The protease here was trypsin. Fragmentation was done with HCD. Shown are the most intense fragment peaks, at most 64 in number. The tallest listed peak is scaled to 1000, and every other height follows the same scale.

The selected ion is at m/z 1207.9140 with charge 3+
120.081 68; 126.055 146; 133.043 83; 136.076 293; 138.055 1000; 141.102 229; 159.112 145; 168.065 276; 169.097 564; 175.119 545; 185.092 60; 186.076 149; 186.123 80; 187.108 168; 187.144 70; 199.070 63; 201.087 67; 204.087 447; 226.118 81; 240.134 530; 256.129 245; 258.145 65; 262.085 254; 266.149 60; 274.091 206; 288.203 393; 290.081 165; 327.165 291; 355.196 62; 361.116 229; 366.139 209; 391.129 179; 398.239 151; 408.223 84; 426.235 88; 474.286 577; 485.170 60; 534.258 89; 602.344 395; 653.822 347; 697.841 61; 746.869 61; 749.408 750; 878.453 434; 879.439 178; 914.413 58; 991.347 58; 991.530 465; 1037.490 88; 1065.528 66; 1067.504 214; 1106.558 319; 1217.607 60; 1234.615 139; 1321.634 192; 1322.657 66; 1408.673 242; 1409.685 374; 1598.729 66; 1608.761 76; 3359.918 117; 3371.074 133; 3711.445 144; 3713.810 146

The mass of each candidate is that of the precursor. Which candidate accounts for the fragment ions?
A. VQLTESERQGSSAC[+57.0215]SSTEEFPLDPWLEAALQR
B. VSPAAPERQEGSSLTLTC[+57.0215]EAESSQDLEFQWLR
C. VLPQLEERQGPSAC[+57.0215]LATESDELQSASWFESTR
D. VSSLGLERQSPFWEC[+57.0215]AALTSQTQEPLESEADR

Chosen: B (VSPAAPERQEGSSLTLTC[+57.0215]EAESSQDLEFQWLR).

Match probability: 98%
Ions assigned:
* 120.081 = F immonium
* 133.043 = C(cam) immonium
* 159.112 = a2
* 169.097 = b2-H2O
* 175.119 = y1
* 185.092 = internal SP
* 187.108 = b2
* 201.087 = internal EA
* 240.134 = internal PAA
* 256.129 = internal SPA
* 262.085 = internal TC[+57.0215]
* 266.149 = b3-H2O
* 288.203 = y2
* 290.081 = internal C[+57.0215]E
* 327.165 = internal SPAA
* 355.196 = b4
* 361.116 = internal C[+57.0215]EA
* 391.129 = internal TC[+57.0215]E
* 398.239 = a5
* 408.223 = b5-H2O
* 426.235 = b5
* 474.286 = y3
* 602.344 = y4
* 746.869 = b15-H2O²⁺
* 749.408 = y5
* 878.453 = y6
* 991.530 = y7
* 1065.528 = b10
* 1106.558 = y8
* 1217.607 = y9-NH3
* 1234.615 = y9
* 1321.634 = y10
* 1408.673 = y11
* 1409.685 = b14
* 1598.729 = y27²⁺
* 1608.761 = y13